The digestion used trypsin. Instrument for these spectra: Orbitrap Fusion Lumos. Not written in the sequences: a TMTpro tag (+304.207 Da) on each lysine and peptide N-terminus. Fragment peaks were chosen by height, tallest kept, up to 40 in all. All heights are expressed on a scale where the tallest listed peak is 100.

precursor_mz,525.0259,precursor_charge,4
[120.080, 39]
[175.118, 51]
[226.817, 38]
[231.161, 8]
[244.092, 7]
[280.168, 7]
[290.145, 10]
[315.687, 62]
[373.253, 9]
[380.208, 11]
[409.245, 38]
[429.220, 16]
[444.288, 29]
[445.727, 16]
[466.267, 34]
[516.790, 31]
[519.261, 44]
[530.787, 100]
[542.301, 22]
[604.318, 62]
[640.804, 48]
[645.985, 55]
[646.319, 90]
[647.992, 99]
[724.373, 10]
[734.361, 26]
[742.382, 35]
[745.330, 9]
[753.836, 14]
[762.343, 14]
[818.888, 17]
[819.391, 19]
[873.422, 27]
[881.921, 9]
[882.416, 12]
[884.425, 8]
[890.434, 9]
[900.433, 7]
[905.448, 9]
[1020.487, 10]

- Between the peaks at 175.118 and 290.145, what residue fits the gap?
  Difference 115.027, in line with aspartate (D) (residue mass 115.027).

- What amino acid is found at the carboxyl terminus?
  Arginine, written R.

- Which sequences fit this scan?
  1. RLQDNEFMEALRDR, 99%

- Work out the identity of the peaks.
  175.118 = y1, 290.145 = y2, 280.168 = y4^2+, 315.687 = y5^2+, 380.208 = y6^2+, 445.727 = y7^2+, 519.261 = y8^2+, 640.804 = y10^2+, 762.343 = y12^2+, 818.888 = y13^2+, 231.161 = b1^2+, 409.245 = b4^2+, 466.267 = b5^2+, 530.787 = b6^2+, 604.318 = b7^2+, 734.361 = b9^2+, 429.220 = y3-NH3, 542.301 = y4-NH3, 742.382 = y6-NH3, 873.422 = y7-NH3, 1020.487 = y8-NH3, 753.836 = y12-NH3^2+, 244.092 = internal QD, 120.080 = F immonium, 819.391 = y13^2+ 13C

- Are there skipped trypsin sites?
  2, located after R1 and R12.